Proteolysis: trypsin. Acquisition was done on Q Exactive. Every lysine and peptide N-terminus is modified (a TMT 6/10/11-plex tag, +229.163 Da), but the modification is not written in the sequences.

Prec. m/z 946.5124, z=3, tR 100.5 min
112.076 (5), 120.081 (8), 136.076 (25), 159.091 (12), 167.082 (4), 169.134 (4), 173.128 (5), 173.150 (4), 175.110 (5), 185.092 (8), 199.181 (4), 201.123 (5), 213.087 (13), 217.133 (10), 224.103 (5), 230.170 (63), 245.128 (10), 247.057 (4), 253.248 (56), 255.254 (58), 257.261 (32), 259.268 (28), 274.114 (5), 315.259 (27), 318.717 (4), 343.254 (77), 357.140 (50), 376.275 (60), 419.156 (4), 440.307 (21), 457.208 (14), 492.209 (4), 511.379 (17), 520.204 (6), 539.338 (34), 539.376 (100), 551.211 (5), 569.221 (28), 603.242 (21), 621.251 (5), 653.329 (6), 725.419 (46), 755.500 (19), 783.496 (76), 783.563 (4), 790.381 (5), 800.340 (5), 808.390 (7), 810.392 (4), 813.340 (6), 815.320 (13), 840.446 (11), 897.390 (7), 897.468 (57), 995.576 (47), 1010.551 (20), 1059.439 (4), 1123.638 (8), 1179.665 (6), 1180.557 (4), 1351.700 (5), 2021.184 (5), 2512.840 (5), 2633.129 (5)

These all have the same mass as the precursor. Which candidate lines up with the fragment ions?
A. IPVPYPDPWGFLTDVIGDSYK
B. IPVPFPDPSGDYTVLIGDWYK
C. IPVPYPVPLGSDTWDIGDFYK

Answer: B

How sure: high, 99%
Fragment ions: b3 at 539.376, b1 at 343.254, b5 at 783.496, cleaved tag at 230.170, y1 at 376.275, y5 at 897.468, internal-DPSG at 357.140, b7 at 995.576, y3 at 725.419, y2 at 539.338, internal-PDPSGD at 569.221, a1 at 315.259, immonium Y at 136.076, b2 at 440.307, y6 at 1010.551, a5 at 755.500, a3 at 511.379, internal-PFPD at 457.208, internal-PD at 213.087, immonium W at 159.091, y4 at 840.446, internal-PF at 245.128, internal-PF-CO at 217.133, y7 at 1123.638, internal-PS at 185.092, immonium F at 120.081, internal-PSGDY at 520.204, b9 at 1179.665, internal-PVPFPD at 653.329, internal-PSGDYT at 621.251, internal-TV at 201.123, b11 at 1351.700, internal-TV-CO at 173.128, internal-PS-H2O at 167.082